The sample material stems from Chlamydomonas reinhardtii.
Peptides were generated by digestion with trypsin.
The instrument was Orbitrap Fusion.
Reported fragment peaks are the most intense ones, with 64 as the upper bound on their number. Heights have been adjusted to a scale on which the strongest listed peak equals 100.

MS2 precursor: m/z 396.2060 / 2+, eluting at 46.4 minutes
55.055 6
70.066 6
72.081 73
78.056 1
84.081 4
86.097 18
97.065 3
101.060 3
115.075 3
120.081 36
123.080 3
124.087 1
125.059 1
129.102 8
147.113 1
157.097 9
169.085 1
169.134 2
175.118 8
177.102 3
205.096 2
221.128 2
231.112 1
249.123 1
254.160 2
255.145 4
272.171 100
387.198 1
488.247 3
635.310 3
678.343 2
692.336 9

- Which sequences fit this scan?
  1. VGFTDPR - 0.99

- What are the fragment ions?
  175.118 (y1); 272.171 (y2); 387.198 (y3); 488.247 (y4); 635.310 (y5); 692.336 (y6); 157.097 (b2); 254.160 (y2-H2O); 255.145 (y2-NH3); 129.102 (a2); 177.102 (int. GF-CO); 205.096 (int. GF); 221.128 (int. FT-CO); 231.112 (int. FT-H2O); 249.123 (int. FT); 70.066 (immonium P); 72.081 (immonium V); 120.081 (immonium F)

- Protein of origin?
  Pherophorin domain-containing protein (CHLRE_02g095150v5, A0A2K3E1Y4), residues 776 to 782 (not unique: other genes encoding it, 2).

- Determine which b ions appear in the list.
  b2.